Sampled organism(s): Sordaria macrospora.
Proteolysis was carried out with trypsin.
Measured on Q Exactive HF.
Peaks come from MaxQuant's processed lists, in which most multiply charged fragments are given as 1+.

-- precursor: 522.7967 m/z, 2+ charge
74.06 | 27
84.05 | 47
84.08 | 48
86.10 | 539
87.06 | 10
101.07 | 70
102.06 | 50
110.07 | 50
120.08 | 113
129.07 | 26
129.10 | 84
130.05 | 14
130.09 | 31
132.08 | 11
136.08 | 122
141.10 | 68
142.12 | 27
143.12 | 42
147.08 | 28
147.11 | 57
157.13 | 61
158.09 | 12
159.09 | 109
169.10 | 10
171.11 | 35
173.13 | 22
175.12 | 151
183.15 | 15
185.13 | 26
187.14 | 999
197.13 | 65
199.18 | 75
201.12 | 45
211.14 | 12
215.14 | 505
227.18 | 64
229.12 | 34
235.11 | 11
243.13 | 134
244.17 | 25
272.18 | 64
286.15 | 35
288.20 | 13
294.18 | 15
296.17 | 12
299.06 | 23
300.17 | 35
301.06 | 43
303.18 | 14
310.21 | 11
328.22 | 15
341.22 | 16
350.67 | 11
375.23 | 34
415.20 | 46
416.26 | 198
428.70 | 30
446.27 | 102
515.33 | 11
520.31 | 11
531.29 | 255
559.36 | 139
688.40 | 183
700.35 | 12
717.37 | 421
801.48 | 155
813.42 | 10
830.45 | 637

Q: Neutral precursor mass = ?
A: The expression (m/z − 1.00728) × 2 evaluates to 1043.579 Da.

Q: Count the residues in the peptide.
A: The peptide is 8 residues long.

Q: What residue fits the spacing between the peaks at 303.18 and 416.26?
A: Taking the difference yields 113.08, in agreement with leucine or isoleucine (L/I), residue mass 113.08.

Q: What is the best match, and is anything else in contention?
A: TILWDLQR
Probability correct: 0.99

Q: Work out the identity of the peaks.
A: a(1) at 74.06 | immonium Q-NH3 at 84.05 | immonium L/I at 86.10 | immonium Q at 101.07 | y(1)-NH3 at 158.09 | immonium W at 159.09 | y(1) at 175.12 | a(2) at 187.14 | b(2)-H2O at 197.13 | internal-IL-CO at 199.18 | internal-DL-CO at 201.12 | b(2) at 215.14 | internal-IL at 227.18 | internal-DL at 229.12 | internal-LW-CO at 272.18 | y(2)-NH3 at 286.15 | internal-LW at 300.17 | y(2) at 303.18 | b(3)-H2O at 310.21 | b(3) at 328.22 | y(5)-NH3++ at 350.67 | internal-LWD at 415.20 | y(3) at 416.26 | y(4) at 531.29 | y(5)-NH3 at 700.35 | y(5) at 717.37 | y(6) at 830.45